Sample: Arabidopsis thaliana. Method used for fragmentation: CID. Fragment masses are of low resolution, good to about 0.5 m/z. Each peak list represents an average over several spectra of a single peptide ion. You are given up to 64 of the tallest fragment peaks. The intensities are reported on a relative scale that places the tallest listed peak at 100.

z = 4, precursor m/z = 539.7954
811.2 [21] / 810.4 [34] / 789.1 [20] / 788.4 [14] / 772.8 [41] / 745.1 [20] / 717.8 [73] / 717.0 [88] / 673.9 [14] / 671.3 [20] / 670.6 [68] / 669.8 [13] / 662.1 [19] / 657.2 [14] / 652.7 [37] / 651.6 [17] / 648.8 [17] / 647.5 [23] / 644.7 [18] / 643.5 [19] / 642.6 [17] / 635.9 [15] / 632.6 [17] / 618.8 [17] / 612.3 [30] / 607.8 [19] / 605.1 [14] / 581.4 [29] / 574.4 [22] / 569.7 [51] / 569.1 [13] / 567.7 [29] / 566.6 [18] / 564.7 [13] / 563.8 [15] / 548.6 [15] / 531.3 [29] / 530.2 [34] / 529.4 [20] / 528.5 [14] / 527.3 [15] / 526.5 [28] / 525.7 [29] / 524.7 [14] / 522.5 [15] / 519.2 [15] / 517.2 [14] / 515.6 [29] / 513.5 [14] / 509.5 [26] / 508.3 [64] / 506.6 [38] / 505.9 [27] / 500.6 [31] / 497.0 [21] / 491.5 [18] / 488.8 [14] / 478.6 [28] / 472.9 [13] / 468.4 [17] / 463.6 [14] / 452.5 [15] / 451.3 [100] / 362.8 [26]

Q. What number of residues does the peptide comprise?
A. It contains 13 residues.

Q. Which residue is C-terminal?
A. K, lysine.

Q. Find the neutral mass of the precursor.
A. Multiplying (m/z − 1.00728) by 4 gives a neutral mass of 2155.152 Da.

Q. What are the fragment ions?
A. y(1) +K[iTRAQ8plex] 451.3 | y(10)²⁺ 745.1 | y(11)²⁺ +S 788.4 | b(2) +[iTRAQ8plex]-YL 581.4 | b(7)²⁺ 527.3 | b(9)²⁺ +HI 652.7 | b(11)²⁺ +EW 810.4 | y(1) isotope 452.5

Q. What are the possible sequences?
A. [iTRAQ8plex]-YLSGEAQHIEWSK[iTRAQ8plex]
How sure: very likely

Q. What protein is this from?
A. UTP--glucose-1-phosphate uridylyltransferase 1 (UGP1, P57751), residues 37 to 49 (shared; other genes: 1).

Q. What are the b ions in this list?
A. b2, b7, b9 and b11.

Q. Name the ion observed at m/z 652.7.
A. The signal at m/z 652.7 is annotated b(9)²⁺: the first 9 residues (YLSGEAQHI), charge 2+.